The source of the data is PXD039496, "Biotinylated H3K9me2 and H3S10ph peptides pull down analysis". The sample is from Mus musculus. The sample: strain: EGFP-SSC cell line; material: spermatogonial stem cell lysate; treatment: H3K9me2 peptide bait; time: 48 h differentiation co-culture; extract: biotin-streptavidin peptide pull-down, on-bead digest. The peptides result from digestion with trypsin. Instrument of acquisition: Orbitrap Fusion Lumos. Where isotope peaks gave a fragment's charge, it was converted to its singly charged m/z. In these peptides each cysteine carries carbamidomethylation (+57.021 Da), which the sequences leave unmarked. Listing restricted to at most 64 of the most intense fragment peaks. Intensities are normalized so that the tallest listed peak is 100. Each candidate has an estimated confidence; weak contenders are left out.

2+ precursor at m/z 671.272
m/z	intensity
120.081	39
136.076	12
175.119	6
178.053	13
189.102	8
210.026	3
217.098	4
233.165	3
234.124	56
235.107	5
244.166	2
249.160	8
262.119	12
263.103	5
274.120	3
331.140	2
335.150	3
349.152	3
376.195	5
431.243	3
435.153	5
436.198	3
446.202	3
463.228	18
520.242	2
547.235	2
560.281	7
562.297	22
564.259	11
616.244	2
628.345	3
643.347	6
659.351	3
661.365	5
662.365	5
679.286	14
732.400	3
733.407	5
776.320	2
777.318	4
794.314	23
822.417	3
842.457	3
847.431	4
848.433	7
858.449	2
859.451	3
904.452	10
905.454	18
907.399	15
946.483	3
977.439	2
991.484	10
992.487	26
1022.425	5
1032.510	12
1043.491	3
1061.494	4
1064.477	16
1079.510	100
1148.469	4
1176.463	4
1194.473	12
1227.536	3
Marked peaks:
y_1 +R 175.119
y_2 +C 335.150
y_3 +T 436.198
y_4 +Q 564.259
y_5 +D 679.286
y_6 +D 794.314
y_7 +L 907.399
y_8 +D 1022.425
y_10 +S[Formyl]G 1194.473
b_2 +FS[Formyl] 263.103
b_4 +GD 435.153
y_4-NH3 547.235
y_5-H2O²⁺ 331.140
y_10-H2O 1176.463
a_2 235.107
imm(F) 120.081
Likeliest peptide: FS[Formyl]GDLDDQTCR
Reliability: 75%
Could also be: none
Measured neutral mass: 1340.529 Da